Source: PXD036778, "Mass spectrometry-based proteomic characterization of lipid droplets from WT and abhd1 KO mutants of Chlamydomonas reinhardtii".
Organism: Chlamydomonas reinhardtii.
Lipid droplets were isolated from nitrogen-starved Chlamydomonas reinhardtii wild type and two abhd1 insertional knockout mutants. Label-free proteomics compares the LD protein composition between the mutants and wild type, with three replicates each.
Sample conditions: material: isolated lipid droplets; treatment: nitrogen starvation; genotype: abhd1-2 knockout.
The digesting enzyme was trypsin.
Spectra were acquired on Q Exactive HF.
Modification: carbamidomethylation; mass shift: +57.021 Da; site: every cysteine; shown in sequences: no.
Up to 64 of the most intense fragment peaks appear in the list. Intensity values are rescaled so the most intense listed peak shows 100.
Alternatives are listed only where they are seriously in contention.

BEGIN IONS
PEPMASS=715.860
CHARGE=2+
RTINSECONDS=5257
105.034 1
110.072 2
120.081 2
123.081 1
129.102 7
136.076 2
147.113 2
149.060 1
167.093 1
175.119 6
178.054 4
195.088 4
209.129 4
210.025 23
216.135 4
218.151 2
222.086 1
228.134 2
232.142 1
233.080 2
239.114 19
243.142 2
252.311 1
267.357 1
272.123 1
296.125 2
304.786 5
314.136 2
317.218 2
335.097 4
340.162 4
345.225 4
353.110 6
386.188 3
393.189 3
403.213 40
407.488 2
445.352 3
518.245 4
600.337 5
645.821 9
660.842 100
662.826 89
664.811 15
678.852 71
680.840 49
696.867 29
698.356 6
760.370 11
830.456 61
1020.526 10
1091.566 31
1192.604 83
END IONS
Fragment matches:
| m/z | ion |
|---|---|
| 1192.604 | y10 |
| 403.213 | y3 |
| 1091.566 | y9 |
| 239.114 | b2 |
| 760.370 | y6 |
| 1020.526 | y8 |
| 175.119 | y1 |
| 518.245 | y4 |
| 340.162 | b3 |
| 393.189 | b4-H2O |
| 386.188 | y3-NH3 |
| 110.072 | Imm-H |
| 120.081 | Imm-F |
Proposed peptide: THTAFLLEDPMR
Conf.: 99%
Modified residues: none
Elemental formula: C63H99N17O19S
Matched intensity: 29%
Backbone bonds with an ion: 7 of 11
Precursor neutral mass: 1429.705 Da
Order not shown by the fragments: T1-H2, F5-L6, L7-E8, P10-M11